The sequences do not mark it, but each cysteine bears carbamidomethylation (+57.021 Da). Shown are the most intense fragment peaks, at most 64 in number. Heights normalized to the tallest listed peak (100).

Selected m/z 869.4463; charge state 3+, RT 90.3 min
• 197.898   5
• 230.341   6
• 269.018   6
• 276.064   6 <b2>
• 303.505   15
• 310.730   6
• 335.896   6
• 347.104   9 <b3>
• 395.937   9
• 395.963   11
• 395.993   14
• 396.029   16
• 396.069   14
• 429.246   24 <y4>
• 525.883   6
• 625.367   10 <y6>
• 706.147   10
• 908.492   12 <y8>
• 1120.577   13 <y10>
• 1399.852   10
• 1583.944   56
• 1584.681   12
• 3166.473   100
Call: CDALITDLLTELQPDPWPVPQGK
Conf.: 0.90
Next best: none
Mods: only the fixed ones
Calculated mass: 2605.3098 Da
Mass error: +2.8 ppm
Matched intensity: 20%
Bonds covered: 6 of 22
Stretches of unproven order: C1-D2, L4-Q13, P14-D15, P16-W17, P18-V19, P20-K23

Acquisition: Taxon: Schistosoma mansoni. Cleavage enzyme: trypsin.